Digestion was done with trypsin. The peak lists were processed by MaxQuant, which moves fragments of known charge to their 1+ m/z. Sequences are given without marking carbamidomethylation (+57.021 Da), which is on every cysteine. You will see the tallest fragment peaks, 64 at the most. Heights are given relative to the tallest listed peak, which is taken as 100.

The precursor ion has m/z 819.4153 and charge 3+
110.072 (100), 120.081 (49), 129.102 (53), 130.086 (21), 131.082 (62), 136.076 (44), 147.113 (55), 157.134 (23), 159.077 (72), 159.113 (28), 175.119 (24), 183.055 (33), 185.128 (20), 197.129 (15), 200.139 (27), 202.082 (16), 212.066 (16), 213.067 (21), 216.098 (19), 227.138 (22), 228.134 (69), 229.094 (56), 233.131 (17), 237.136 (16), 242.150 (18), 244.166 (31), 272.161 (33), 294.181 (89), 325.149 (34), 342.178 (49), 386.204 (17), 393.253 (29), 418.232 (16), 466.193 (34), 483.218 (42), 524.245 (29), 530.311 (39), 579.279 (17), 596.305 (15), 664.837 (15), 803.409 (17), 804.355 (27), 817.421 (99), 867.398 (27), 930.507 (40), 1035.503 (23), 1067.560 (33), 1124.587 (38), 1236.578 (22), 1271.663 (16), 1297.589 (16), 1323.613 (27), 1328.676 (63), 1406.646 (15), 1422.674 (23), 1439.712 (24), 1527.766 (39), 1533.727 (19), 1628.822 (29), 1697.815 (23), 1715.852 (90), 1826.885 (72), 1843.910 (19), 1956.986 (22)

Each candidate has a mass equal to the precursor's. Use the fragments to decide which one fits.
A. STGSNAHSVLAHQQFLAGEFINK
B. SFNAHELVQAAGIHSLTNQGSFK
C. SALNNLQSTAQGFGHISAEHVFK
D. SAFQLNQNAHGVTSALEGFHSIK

C
Matched b and y ions: 2 for A, 2 for B, 20 for C and 4 for D.

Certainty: 0.99
Ions assigned: 110.072 H immonium | 120.081 F immonium | 129.102 y(1)-H2O | 130.086 y(1)-NH3 | 131.082 a(2) | 147.113 y(1) | 157.134 internal AL-CO | 159.077 b(2) | 185.128 internal AL | 197.129 y(3)++ | 200.139 internal LN-CO | 216.098 internal QS | 228.134 internal LN | 229.094 internal NN | 237.136 internal HV | 242.150 internal LQ | 244.166 a(3) | 272.161 b(3) | 294.181 y(2) | 342.178 internal LNN | 386.204 b(4) | 393.253 y(3) | 483.218 b(5)-NH3 | 530.311 y(4) | 596.305 b(6)-NH3 | 664.837 y(12)++ | 817.421 y(7) | 930.507 y(8) | 1067.560 y(9) | 1124.587 y(10) | 1271.663 y(11) | 1328.676 y(12) | 1439.712 y(13)-NH3 | 1527.766 y(14) | 1628.822 y(15) | 1715.852 y(16) | 1826.885 y(17)-NH3 | 1843.910 y(17) | 1956.986 y(18)